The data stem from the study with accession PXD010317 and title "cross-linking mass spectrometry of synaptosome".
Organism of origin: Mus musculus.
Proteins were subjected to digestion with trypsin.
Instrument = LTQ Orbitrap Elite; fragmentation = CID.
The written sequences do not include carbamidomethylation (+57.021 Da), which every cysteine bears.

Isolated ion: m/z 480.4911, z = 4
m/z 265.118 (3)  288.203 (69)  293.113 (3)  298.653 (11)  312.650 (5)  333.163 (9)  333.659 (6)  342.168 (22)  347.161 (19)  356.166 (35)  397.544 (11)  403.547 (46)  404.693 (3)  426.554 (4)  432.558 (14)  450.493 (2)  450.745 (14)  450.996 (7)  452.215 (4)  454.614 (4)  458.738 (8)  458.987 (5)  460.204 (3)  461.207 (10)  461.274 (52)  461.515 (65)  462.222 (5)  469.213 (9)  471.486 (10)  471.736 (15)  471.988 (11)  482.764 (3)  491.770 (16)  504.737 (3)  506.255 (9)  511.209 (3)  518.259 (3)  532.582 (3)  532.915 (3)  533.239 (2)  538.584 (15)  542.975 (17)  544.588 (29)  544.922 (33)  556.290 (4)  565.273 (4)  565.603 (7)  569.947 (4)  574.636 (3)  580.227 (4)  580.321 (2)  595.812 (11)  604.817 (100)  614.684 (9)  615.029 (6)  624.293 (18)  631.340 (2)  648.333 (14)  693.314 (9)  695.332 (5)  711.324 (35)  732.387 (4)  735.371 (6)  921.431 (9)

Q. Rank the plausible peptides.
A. CVHGGLSPEIHTLDDIR (0.99)

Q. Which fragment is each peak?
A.
* 288.203 = y2
* 518.259 = y4
* 631.340 = y5
* 732.387 = y6
* 491.770 = y8++
* 556.290 = y9++
* 604.817 = y10++
* 403.547 = y10+++
* 648.333 = y11++
* 432.558 = y11+++
* 511.209 = b5
* 624.293 = b6
* 312.650 = b6++
* 711.324 = b7
* 356.166 = b7++
* 404.693 = b8++
* 469.213 = b9++
* 544.588 = b15+++
* 482.764 = y8-H2O++
* 595.812 = y10-H2O++
* 693.314 = b7-H2O
* 347.161 = b7-H2O++
* 460.204 = b9-H2O++
* 544.922 = b15+++ iso1

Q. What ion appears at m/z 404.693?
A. m/z 404.693 is identified as b8++, representing the first 8 residues (CVHGGLSP), charge 2+.